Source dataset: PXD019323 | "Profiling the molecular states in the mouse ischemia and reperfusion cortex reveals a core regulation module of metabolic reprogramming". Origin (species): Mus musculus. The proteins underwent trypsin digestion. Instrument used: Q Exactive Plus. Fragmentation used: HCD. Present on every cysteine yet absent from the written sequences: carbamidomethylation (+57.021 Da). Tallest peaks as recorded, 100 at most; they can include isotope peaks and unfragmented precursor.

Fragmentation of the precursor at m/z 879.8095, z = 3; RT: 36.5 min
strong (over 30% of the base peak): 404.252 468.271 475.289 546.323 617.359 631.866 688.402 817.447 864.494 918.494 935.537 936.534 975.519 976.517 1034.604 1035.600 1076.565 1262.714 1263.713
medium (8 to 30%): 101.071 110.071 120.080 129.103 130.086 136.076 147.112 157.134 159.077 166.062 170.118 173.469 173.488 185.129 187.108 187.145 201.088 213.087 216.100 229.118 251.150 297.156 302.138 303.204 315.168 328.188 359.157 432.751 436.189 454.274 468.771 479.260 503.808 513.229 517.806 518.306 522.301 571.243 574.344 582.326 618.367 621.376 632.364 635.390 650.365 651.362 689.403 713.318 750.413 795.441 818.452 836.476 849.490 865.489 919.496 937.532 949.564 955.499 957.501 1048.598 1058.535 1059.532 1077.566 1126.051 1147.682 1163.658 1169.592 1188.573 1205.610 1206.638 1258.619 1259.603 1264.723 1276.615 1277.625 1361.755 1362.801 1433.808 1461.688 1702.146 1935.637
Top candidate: VSQVVHK[+86.0368]AVLDVAETGTEAAAATGVK
Confidence: 0.90
Modifications: hydroxyisobutyrylation on K7 | Calculated mass: 2636.4021 Da | Precursor mass error: +1.7 ppm | Matched intensity: 75% | Order not fixed by the main ion series: V1-S2, V4-H6, G24-V25
Fragment ions: b8 at 935.537, b9 at 1034.604, b11 at 1262.714, y11 at 975.519, b9 isotope at 1035.600, b8 isotope at 936.534, b11^2 at 631.866, b11 isotope at 1263.713, y12 at 1076.565, y8 at 688.402, y6 at 546.323, b8^2 at 468.271, y4 at 404.252, y5 at 475.289, b7 at 864.494, y7 at 617.359, y10 at 918.494, y11 isotope at 976.517, y9 at 817.447, b11^2 isotope at 632.364, y12 isotope at 1077.566, y14 at 1276.615, b9^2 isotope at 518.306, y11-H2O at 957.501, internal VLD at 328.188, b12 at 1361.755, b6 at 650.365, y13 at 1205.610, internal LD at 229.118, b11 2nd isotope at 1264.723, b3-H2O at 297.156, b9^2 at 517.806, b3 at 315.168, imm(H) at 110.071, y1 at 147.112, b10 at 1147.682, y14-NH3 at 1259.603, internal AE at 201.088, y8 isotope at 689.403, b7^2 at 432.751, internal SQ at 216.100, b8 2nd isotope at 937.532, b10^2 at 574.344, b2 at 187.108, y3 at 303.204, y12-H2O at 1058.535, b7 isotope at 865.489, y14-H2O at 1258.619, imm(Q) at 101.071, y7 isotope at 618.367, y14 isotope at 1277.625, y1-H2O at 129.103, b8^2 isotope at 468.771, y12-H2O isotope at 1059.532, internal AETG at 359.157, internal AET at 302.138, y11-H2O^2 at 479.260, y9 isotope at 818.452, y10 isotope at 919.496, y13-NH3 at 1188.573, b6 isotope at 651.362, y1-NH3 at 130.086, internal TG at 159.077